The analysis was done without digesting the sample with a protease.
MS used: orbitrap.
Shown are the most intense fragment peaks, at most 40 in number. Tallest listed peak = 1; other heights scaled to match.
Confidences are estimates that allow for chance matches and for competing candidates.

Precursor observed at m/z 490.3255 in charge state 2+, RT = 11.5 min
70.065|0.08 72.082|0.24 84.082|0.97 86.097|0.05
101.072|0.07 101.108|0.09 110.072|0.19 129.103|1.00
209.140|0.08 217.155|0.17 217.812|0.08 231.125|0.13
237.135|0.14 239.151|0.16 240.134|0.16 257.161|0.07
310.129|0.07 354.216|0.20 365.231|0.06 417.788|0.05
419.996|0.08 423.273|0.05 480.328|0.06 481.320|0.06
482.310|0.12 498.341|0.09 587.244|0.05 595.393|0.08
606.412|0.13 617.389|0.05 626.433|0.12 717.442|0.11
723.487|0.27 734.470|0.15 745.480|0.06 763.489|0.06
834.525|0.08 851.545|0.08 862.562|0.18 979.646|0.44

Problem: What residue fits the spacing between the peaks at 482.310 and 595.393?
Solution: The peaks are 113.083 apart, matching leucine or isoleucine (L/I) with residue mass 113.084.

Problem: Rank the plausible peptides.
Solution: KQKIKHVV - 0.99

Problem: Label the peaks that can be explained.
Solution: 84.082 [imm K-NH3], 979.646 [prec], 723.487 [y6], 72.082 [imm V], 354.216 [y3], 110.072 [imm H], 862.562 [b7], 217.155 [y2], 240.134 [b2-NH3], 239.151 [b2-H2O], 237.135 [int. HV], 482.310 [y4], 626.433 [b5], 101.108 [a1], 498.341 [b4], 851.545 [y7], 595.393 [y5], 834.525 [y7-NH3], 209.140 [int. HV-CO], 101.072 [imm Q], 257.161 [b2], 480.328 [b4-H2O], 365.231 [int. KHV], 763.489 [b6], 745.480 [b6-H2O], 481.320 [prec-H2O^2], 423.273 [b7-NH3^2], 86.097 [imm L/I]

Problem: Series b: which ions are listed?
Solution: b2, b4, b5, b6 and b7.